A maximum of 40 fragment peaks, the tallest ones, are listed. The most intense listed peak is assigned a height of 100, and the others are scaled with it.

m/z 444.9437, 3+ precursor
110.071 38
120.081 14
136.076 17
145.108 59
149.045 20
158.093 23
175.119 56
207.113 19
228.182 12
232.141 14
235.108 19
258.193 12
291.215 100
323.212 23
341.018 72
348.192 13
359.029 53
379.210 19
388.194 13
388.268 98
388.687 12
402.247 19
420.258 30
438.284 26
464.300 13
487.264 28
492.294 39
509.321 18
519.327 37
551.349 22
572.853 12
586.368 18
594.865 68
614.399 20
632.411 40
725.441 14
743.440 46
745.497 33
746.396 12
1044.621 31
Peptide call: (+144.10)-SFLVRPTPK(+144.10) (confident)
PTMs: an iTRAQ 4-plex tag on the N-terminus and an iTRAQ 4-plex tag on K9
Elemental formula: C57[13C]6H105N15[15N]2O14
Theoretical neutral mass: 1331.8169 Da
Precursor error: -5.7 ppm
Explained intensity: 33%
Cleavages seen: 6 of 8
Matched peaks:
mz,ion
291.215,y1
388.268,y2
586.368,y4
551.349,y8^2+
232.141,b1
379.210,b2
492.294,b3
725.441,y5-NH3
464.300,a3
120.081,Imm-F
145.108,cleaved tag

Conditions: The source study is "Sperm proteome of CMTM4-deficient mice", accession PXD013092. Species of origin: Mus musculus. Sample conditions: material: sperm; itraq mix: Cmtm4 knockout and wild type. Proteolysis was carried out with trypsin. Instrument | Q Exactive.